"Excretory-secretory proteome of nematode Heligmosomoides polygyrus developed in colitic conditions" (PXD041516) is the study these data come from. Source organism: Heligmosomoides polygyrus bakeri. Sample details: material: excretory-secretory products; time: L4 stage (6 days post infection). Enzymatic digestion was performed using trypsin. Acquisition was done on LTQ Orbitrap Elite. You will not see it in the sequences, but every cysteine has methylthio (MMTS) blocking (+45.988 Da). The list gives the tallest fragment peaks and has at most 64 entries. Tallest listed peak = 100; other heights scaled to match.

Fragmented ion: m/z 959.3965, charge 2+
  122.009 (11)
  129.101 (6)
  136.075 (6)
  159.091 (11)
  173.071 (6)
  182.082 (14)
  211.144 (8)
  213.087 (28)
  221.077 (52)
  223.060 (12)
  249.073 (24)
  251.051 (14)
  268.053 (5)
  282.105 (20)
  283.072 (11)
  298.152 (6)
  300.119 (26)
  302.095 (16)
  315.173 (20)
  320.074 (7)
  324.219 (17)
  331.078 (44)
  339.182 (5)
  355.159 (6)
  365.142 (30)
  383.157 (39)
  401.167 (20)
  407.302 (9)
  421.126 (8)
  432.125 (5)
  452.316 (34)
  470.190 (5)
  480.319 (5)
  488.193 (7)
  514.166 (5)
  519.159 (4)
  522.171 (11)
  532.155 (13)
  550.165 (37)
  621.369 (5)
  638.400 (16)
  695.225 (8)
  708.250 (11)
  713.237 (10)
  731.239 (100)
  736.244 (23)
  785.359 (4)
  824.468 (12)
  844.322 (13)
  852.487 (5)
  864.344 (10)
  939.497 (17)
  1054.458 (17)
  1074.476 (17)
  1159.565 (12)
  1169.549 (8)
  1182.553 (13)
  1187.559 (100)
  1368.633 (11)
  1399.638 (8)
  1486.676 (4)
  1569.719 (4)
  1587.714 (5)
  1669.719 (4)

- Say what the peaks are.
  182.08 [y1] | 331.08 [y2] | 432.13 [y3] | 519.16 [y4] | 731.24 [y6] | 844.32 [y7] | 1054.46 [y9] | 1182.55 [y10] | 1368.63 [y11] | 1669.72 [y14] | 249.07 [b2] | 421.13 [b4] | 550.17 [b5] | 736.24 [b6] | 864.34 [b7] | 1074.48 [b9] | 1187.56 [b10] | 1399.64 [b12] | 1486.68 [b13] | 1587.71 [b14] | 532.16 [b5-H2O] | 1169.55 [b10-H2O] | 1569.72 [b14-H2O] | 785.36 [b14-H2O++] | 122.01 [a1] | 221.08 [a2] | 522.17 [a5] | 708.25 [a6] | 1159.57 [a10] | 211.14 [internal PL] | 213.09 [internal PD] | 251.05 [internal TC] | 300.12 [internal PDS] | 401.17 [internal VDGE] | 136.08 [immonium Y] | 159.09 [immonium W]

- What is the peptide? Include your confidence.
  CVDGEWKPLLPDSTCY (confident)